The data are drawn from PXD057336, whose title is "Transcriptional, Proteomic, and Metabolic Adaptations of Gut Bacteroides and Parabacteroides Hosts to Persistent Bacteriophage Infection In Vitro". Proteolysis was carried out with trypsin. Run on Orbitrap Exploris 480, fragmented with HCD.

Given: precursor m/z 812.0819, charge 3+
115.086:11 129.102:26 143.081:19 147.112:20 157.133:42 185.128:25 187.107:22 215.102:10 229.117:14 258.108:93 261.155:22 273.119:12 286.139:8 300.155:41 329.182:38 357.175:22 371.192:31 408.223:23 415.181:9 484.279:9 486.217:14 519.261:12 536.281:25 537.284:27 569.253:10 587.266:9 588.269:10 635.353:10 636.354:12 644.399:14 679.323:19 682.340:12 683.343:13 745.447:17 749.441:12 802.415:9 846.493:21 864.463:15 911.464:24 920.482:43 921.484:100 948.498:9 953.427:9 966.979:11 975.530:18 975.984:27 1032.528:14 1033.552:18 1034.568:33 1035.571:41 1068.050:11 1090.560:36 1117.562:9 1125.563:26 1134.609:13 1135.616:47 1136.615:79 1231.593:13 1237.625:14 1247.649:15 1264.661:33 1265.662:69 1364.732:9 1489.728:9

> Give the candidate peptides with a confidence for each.
1. ALDALEGFKGDNIDETTGVDIIK [99%]

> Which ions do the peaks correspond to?
129.102 -> y1-H2O, 147.112 -> y1, 157.133 -> a2, 185.128 -> b2, 300.155 -> b3, 371.192 -> b4, 484.279 -> b5, 644.399 -> y6, 745.447 -> y7, 846.493 -> y8, 911.464 -> y17^2, 966.979 -> y18-H2O^2, 975.530 -> y9, 975.984 -> y18^2, 1032.528 -> y19^2, 1068.050 -> y20^2, 1090.560 -> y10, 1117.562 -> b11, 1125.563 -> y21^2, 1231.593 -> b12, 1489.728 -> y14

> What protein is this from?
Chaperonin GroEL (groL, A0A414L7M1, Bacteroides intestinalis), residues 422 to 444.

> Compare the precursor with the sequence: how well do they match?
The calculated m/z is 812.0831, so the error is -1.5 ppm.

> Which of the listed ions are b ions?
b2, b3, b4, b5, b11 and b12.